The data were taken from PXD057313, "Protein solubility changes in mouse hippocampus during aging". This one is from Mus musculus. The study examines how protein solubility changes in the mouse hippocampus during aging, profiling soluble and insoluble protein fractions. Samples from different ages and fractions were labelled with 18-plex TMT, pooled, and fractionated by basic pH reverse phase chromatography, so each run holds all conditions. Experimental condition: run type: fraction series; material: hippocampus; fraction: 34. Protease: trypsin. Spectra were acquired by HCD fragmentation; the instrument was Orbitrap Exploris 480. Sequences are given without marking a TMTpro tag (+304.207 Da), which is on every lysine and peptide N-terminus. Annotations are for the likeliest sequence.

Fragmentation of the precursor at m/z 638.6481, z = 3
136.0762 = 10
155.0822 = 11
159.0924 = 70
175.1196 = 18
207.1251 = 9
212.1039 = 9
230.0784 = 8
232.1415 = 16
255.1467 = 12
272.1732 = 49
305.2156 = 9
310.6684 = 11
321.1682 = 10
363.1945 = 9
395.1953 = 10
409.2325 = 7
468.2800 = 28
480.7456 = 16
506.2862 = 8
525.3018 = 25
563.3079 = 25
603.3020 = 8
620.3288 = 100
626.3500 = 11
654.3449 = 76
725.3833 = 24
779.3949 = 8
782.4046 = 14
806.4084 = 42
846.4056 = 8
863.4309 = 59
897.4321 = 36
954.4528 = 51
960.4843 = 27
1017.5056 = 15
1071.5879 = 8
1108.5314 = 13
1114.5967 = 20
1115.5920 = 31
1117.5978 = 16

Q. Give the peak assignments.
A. 620.3288 y_6, 654.3449 b_3, 159.0924 immonium W, 863.4309 y_8, 954.4528 b_7, 272.1732 y_2, 806.4084 y_7, 897.4321 b_6, 468.2800 b_1, 960.4843 y_9, 525.3018 b_2, 563.3079 y_5, 725.3833 b_4, 175.1196 y_1, 480.7456 y_9++, 1017.5056 y_10, 782.4046 b_5, 1108.5314 b_9, 255.1467 y_2-NH3, 626.3500 a_3, 310.6684 y_6++, 155.0822 internal GP, 136.0762 immonium Y, 395.1953 y_7-NH3++, 212.1039 internal GPG, 305.2156 intact tag, 230.0784 internal GDG, 603.3020 y_6-NH3, 846.4056 y_8-NH3, 506.2862 y_4, 409.2325 y_3

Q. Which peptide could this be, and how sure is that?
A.
1. YGEAGDGPGWGGPHPR (99%)

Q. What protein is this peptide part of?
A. Valine--tRNA ligase (Vars1, Q9Z1Q9), residues 24 to 39.